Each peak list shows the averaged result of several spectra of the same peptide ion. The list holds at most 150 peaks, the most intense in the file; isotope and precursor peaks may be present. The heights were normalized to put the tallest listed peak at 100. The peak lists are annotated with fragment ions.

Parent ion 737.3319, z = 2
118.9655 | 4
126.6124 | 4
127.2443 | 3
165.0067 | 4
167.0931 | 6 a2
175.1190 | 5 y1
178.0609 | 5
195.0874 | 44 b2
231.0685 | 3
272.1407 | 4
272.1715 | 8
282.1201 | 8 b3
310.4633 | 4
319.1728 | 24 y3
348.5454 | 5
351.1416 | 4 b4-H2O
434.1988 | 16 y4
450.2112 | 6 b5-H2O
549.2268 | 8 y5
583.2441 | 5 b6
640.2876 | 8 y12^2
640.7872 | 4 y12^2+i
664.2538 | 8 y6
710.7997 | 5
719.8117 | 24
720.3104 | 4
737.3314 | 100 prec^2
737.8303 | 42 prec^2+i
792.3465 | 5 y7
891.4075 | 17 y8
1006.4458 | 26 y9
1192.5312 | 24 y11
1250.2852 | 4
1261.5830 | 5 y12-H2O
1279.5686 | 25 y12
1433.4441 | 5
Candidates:
- GHSSVDVKDDDGSR, 0.99
Order not fixed by the main ion series: G1-H2, S4-V5, G12-S13

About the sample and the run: The sample analysed here came from Escherichia coli. Fragmentation type: HCD.